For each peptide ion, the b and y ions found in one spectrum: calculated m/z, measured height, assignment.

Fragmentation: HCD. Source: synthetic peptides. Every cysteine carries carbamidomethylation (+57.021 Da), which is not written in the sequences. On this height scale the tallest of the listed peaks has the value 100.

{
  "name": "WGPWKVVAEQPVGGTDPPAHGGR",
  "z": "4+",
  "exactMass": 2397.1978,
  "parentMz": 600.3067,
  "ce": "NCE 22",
  "msms": [[244.108, 3, "b2"], [322.158, 2, "y10^3+"], [346.185, 63, "y7^2+"], [406.539, 48, "y13^3+"], [426.221, 2, "y4"], [427.240, 2, "b7^2+"], [449.225, 2, "y14^3+"], [454.223, 1, "y9^2+"], [482.733, 5, "y10^2+"], [492.239, 2, "y15^3+"], [511.244, 38, "y11^2+"], [515.918, 2, "y16^3+"], [527.240, 18, "b4"], [560.778, 12, "y12^2+"], [581.964, 3, "y18^3+"], [591.309, 46, "b10^2+"], [594.311, 16, "y6"], [609.305, 100, "y13^2+"], [639.835, 5, "b11^2+"], [673.334, 3, "y14^2+"], [686.689, 4, "y20^3+"], [689.369, 9, "b12^2+"], [691.363, 12, "y7"], [719.040, 4, "y21^3+"], [738.047, 2, "y22^3+"], [773.374, 3, "y16^2+"], [853.472, 3, "b7"], [854.428, 7, "b16^2+"], [924.509, 3, "b8"], [1053.552, 8, "b9"], [1181.610, 13, "b10"]]
}

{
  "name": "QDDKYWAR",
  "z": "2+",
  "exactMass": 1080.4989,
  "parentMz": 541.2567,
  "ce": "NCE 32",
  "msms": [[175.119, 40, "y1"], [244.093, 8, "b2"], [246.156, 32, "y2"], [359.120, 3, "b3"], [362.200, 17, "y5^2+"], [419.714, 23, "y6^2+"], [432.235, 76, "y3"], [477.227, 10, "y7^2+"], [595.299, 100, "y4"], [650.278, 2, "b5"], [723.394, 24, "y5"], [838.421, 34, "y6"], [907.394, 2, "b7"], [953.448, 17, "y7"]]
}

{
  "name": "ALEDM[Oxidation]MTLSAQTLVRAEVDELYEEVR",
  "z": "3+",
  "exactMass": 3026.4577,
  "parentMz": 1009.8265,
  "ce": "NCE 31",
  "msms": [[175.119, 13, "y1"], [185.128, 23, "b2"], [274.187, 10, "y2"], [314.171, 5, "b3"], [403.230, 6, "y3"], [429.198, 6, "b4"], [576.233, 3, "b5"], [695.336, 3, "y5"], [754.373, 12, "y12^2+"], [803.907, 6, "y13^2+"], [808.420, 4, "y6"], [860.449, 5, "y14^2+"], [910.973, 11, "y15^2+"], [937.463, 11, "y7"], [975.002, 20, "y16^2+"], [988.495, 10, "b18^2+"], [1010.521, 43, "y17^2+"], [1052.490, 5, "y8"], [1054.037, 100, "y18^2+"], [1110.579, 69, "y19^2+"], [1151.558, 4, "y9"], [1161.103, 100, "y20^2+"], [1226.623, 54, "y21^2+"], [1300.141, 12, "y22^2+"], [1313.125, 28, "b23^2+"], [1351.638, 5, "y11"], [1357.654, 24, "y23^2+"], [1422.176, 10, "y24^2+"]]
}